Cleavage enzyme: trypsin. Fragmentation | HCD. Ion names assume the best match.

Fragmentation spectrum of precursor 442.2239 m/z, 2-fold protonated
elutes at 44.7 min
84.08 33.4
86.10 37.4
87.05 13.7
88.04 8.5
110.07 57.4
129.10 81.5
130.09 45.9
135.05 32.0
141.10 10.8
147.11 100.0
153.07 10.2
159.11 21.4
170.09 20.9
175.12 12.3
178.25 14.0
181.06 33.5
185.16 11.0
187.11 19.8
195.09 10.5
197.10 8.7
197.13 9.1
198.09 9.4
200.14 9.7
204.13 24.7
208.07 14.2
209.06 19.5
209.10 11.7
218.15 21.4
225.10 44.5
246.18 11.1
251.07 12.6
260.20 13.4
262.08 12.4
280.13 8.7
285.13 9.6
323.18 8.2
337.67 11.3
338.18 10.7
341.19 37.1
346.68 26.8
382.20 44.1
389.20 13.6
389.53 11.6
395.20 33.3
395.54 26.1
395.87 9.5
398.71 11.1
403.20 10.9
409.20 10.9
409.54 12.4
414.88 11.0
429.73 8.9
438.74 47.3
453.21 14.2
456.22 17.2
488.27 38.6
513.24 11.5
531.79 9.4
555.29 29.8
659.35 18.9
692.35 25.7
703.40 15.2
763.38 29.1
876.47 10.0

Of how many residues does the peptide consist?
Residue count: 7.

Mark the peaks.
y1 at 147.11 | y5 at 659.35 | y6^2 at 398.71 | b2 at 225.10 | b3 at 338.18 | b4 at 453.21 | y1-H2O at 129.10 | y1-NH3 at 130.09 | a2 at 197.10 | int. HLDF at 513.24 | imm. K-NH3 at 84.08 | imm. L/I at 86.10 | imm. D at 88.04 | imm. H at 110.07

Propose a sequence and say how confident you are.
SHLDFHK, probability 0.98

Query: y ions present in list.
y1, y5 and y6.

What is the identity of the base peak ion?
Peak at m/z 147.11, assigned y1: the last residue (K), charge 1+.

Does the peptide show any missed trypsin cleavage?
Zero missed sites.

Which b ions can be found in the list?
b2, b3 and b4.